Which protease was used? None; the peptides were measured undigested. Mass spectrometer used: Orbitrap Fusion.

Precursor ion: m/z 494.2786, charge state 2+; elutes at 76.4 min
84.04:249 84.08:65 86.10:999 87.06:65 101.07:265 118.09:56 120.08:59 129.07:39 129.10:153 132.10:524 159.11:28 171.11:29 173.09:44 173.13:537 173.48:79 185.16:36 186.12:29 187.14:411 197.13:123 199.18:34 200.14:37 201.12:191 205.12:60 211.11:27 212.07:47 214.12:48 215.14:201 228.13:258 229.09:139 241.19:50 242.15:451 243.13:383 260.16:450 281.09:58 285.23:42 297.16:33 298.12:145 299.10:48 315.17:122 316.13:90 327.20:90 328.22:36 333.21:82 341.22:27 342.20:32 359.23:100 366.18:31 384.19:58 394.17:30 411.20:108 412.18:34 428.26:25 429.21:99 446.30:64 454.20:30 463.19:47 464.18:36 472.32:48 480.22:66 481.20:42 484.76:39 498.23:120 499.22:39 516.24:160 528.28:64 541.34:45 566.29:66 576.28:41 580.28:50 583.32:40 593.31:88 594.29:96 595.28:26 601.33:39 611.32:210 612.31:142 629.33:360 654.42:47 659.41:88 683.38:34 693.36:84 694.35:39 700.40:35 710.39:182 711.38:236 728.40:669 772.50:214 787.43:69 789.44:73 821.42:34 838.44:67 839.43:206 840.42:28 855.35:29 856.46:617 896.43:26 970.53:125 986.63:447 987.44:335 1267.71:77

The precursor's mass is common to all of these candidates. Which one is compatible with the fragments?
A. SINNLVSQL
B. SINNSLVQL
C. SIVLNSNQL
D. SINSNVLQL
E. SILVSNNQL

The answer is B.

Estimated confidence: 99%
Fragment assignments:
84.04  immonium Q-NH3
86.10  immonium L/I
87.06  immonium N
101.07  immonium Q
132.10  y1+
173.13  a2+
200.14  int IN-CO
201.12  b2+
228.13  int IN
229.09  int NN
242.15  y2-H2O+
243.13  y2-NH3+
260.16  y2+
297.16  b3-H2O+
298.12  int NNS-H2O
315.17  b3+
316.13  int NNS
341.22  y3-H2O+
342.20  y3-NH3+
359.23  y3+
411.20  b4-H2O+
412.18  b4-NH3+
429.21  b4+
472.32  y4+
498.23  b5-H2O+
499.22  b5-NH3+
516.24  b5+
541.34  y5-H2O+
601.33  a6+
611.32  b6-H2O+
629.33  b6+
710.39  b7-H2O+
711.38  b7-NH3+
728.40  b7+
787.43  y7+
838.44  b8-H2O+
839.43  b8-NH3+
856.46  b8+
Apparently also in the isolation window: TLLNVIKSV [z=2] - y1+ 118.09, y2+ 205.12, b2+ 215.14, b3+ 328.22, y3+ 333.21, y4+ 446.30, b6+ 654.42, y6+ 659.41, y7+ 772.50